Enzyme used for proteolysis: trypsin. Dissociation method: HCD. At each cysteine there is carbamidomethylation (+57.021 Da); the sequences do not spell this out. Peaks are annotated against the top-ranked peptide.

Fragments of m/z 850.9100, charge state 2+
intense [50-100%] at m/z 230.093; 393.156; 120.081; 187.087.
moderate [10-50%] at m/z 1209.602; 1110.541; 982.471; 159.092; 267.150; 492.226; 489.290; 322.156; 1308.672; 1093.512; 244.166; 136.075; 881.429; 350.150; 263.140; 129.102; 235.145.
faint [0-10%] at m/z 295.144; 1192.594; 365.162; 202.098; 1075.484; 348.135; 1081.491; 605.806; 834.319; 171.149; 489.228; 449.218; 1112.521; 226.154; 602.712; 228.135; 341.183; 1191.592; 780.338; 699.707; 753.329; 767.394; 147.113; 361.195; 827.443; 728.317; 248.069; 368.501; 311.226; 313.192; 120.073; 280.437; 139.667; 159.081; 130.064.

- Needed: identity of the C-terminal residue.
  Lysine, written K.

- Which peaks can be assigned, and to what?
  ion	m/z
y1	147.113
y3	489.290
y6	881.429
y7	982.471
y8	1110.541
y9	1209.602
y10	1308.672
b1	230.093
b2	393.156
b3	492.226
y1-H2O	129.102
y8-NH3	1093.512
y9-H2O	1191.592
a1	202.098
a2	365.162
int. VQ	228.135
int. YV-CO	235.145
int. YV	263.140
Imm-Y	136.075
Imm-W	159.092

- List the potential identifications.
  [Carbamyl]-WYVVQTNYDRWK
Posterior probability: 99%
Next best: none close

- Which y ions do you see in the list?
  y1, y3, y6, y7, y8, y9 and y10.

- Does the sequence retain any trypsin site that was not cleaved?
  The enzyme failed to cut after R10, giving a count of 1.

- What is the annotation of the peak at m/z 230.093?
  The peak at m/z 230.093 comes from b1, that is, the first residue (W), charge 1+.

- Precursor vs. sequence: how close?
  Referenced to the computed m/z of 850.9126, the error is -3.1 ppm.